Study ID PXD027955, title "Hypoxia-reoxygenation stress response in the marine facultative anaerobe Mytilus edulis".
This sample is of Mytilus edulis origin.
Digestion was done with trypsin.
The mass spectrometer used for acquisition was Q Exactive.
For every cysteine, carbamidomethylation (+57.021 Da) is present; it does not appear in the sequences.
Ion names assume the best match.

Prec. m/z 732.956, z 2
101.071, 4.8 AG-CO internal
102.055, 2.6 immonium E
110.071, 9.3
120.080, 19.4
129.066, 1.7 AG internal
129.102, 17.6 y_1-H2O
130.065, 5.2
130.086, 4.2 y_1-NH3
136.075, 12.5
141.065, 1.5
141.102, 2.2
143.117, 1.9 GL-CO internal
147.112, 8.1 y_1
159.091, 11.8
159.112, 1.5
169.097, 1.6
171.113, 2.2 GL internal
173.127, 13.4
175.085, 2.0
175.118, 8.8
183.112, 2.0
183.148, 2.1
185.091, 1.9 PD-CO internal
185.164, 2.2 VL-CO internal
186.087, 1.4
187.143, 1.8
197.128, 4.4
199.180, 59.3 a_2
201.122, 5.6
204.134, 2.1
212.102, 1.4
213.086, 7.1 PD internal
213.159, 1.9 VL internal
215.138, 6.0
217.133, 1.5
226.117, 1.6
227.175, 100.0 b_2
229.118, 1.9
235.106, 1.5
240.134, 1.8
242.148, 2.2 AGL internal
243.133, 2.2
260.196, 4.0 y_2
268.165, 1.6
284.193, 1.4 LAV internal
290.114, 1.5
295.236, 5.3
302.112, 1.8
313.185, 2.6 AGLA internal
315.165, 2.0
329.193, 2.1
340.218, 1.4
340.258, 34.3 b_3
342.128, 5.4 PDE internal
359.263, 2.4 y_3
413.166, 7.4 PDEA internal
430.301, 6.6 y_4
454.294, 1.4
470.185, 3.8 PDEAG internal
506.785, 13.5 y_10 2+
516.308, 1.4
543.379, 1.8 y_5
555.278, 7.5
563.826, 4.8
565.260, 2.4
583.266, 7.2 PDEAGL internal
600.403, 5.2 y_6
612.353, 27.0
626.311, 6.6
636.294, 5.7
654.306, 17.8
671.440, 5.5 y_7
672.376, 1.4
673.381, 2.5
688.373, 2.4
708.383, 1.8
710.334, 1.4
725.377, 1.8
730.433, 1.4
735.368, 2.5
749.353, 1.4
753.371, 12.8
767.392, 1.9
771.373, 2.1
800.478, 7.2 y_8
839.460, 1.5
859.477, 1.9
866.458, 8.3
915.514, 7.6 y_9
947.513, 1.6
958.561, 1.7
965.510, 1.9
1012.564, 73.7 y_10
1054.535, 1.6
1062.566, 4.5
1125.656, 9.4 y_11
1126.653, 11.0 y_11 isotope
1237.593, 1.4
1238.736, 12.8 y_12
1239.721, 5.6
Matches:
1) IIIIPDEAGLAVLK (firm)
Mods: none; Formula: C69H121N15O19; Intensity explained: 61%; Backbone bonds with an ion: 12 of 13; Protein: Uncharacterized protein (MEDL_5652, A0A8S3Q6Q1); Position in protein: 469-482; Precursor neutral mass: 1463.897 Da